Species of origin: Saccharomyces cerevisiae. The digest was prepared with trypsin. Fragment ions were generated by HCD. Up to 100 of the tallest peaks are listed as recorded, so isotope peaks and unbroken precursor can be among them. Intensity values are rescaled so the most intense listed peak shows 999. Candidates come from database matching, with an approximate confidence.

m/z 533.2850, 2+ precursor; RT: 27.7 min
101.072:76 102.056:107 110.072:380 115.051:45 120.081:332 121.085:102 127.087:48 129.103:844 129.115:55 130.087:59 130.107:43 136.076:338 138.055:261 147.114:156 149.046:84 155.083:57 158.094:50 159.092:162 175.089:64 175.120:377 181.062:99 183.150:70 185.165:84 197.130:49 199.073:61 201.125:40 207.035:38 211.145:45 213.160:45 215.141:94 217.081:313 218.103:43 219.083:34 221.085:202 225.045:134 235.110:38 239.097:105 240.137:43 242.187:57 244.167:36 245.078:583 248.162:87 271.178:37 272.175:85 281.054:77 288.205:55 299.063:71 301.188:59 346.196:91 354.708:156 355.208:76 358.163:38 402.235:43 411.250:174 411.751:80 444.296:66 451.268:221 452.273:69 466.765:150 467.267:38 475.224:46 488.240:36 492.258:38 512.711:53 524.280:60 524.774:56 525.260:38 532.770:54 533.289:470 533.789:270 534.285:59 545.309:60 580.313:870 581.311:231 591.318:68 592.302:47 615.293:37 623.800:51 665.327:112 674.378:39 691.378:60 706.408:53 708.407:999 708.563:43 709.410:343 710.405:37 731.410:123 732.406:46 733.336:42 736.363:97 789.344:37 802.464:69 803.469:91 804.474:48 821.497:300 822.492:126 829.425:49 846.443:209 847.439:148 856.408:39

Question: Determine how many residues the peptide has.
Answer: The peptide is 8 residues long.

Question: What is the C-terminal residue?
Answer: The residue is arginine (R).

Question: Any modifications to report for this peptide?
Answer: Negative.

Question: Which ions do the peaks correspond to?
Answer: 175.120 -> y1+ +R | 288.205 -> y2+ +L | 451.268 -> y3+ +Y | 580.313 -> y4+ +E | 708.407 -> y5+ +K | 354.708 -> y5++ | 821.497 -> y6+ +I | 411.250 -> y6++ | 245.078 -> b2+ +DE | 358.163 -> b3+ +I | 158.094 -> y1-NH3+ | 271.178 -> y2-NH3+ | 691.378 -> y5-NH3+ | 346.196 -> y5-NH3++ | 466.765 -> y7-H2O++ | 217.081 -> a2+ | 524.280 -> precursor-H2O++ | 524.774 -> precursor-NH3++ | 533.289 -> precursor++ | 242.187 -> int(IK) | 102.056 -> imm E | 129.115 -> imm R | 136.076 -> imm Y | 355.208 -> y5++ isotope | 411.751 -> y6++ isotope | 452.273 -> y3+ isotope | 467.267 -> y7-H2O++ isotope | 533.789 -> precursor++ isotope | 581.311 -> y4+ isotope | 709.410 -> y5+ isotope

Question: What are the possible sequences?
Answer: DEIKEYLR (confidence 0.99)

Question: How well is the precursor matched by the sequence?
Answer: The m/z calculates to 533.2824, so the error is +4.9 ppm.

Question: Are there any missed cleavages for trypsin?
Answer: 1 found, after K4.